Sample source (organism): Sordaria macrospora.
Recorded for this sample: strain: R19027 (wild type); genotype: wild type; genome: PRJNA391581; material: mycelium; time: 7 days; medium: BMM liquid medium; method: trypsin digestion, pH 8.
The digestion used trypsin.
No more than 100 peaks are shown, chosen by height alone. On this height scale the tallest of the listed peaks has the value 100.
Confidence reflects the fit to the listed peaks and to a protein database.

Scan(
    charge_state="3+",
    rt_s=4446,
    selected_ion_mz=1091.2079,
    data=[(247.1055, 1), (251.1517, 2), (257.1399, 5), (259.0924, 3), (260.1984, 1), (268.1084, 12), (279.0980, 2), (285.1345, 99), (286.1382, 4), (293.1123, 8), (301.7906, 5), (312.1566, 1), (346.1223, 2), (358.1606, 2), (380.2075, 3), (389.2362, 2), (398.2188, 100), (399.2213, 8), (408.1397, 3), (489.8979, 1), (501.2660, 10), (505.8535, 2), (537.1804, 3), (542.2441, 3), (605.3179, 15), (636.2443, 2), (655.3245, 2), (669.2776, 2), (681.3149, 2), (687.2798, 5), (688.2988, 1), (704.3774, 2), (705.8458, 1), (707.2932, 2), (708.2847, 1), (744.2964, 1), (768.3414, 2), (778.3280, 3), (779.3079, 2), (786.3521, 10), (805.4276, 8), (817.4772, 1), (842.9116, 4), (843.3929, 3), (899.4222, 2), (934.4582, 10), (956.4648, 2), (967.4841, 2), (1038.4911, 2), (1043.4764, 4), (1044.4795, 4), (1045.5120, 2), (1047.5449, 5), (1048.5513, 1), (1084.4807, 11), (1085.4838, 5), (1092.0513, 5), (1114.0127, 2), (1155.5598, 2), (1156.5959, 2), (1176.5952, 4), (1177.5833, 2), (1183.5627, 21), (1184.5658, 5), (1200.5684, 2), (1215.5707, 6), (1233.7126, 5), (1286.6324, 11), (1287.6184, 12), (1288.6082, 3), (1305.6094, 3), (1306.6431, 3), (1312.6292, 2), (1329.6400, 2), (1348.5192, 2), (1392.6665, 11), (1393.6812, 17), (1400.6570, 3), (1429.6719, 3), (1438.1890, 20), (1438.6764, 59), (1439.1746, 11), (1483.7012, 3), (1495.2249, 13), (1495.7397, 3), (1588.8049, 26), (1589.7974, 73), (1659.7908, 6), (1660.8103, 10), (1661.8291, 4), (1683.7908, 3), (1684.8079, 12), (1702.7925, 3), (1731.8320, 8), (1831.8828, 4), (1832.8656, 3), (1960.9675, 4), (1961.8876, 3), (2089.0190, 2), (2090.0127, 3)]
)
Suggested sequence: FHLPETTEEVKETAAPVSEEIETVSEEIK (high, 99%)
Modifications: none | Molecular formula: C143H227N33O54 | Precursor error: -0.4 ppm | Intensity explained: 51% | Bond coverage: 16 of 28 | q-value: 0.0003 | Source protein: Uncharacterized protein (SMACR_03978, A0A8S9A0S3) | Location: 357-385 | Taxon: Sordaria macrospora | Neutral mass: 3270.602 Da | Peptide ends: one end was not made by the enzyme
Peak assignments:
  257.14 a2
  259.09 internal EE
  260.20 y2
  285.13 b2
  286.14 b2 13C
  346.12 internal SEE
  358.16 internal EEV
  380.21 b3-18
  389.24 y3
  398.22 b3
  399.22 b3 13C
  542.24 internal PVSEE
  605.32 y5
  655.32 internal PVSEEI
  687.28 internal PETTEE
  704.38 y6
  805.43 y7
  934.46 y8
  1047.54 y9
  1048.55 y9 13C
  1084.48 b9
  1085.48 b9 13C
  1155.56 a10
  1176.60 y10
  1183.56 b10
  1184.57 b10 13C
  1287.62 y11-18
  1392.67 y12
  1393.68 y12 13C
  1588.80 y14
  1683.79 b15
  1831.88 y17
  1960.97 y18
  2089.02 y19
  2090.01 y19 13C